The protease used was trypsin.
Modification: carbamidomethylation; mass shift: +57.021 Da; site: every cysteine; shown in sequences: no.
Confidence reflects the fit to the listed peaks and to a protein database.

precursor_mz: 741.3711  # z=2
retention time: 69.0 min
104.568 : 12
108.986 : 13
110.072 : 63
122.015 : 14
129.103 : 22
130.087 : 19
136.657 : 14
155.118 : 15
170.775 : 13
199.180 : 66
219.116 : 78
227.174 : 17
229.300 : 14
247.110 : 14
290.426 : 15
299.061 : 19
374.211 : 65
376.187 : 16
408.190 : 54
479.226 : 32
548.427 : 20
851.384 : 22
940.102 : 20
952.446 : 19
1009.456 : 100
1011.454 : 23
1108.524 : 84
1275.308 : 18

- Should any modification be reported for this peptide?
  Yes, it bears oxidation on M3.

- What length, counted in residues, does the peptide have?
  Its length is 14 residues.

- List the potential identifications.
  LLM[Oxidation]VGTSEGVATCK
Match confidence: 0.99

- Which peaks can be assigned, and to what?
  - 129.103: y1-H2O
- 130.087: y1-NH3
- 199.180: a2
- 219.116: int(M[Oxidation]V-CO)
- 227.174: b2
- 247.110: int(M[Oxidation]V)
- 374.211: b3
- 408.190: y3
- 479.226: y4
- 851.384: y8
- 1009.456: y10
- 1108.524: y11

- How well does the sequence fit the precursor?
  The expected m/z is 741.3706, making the error +0.7 ppm.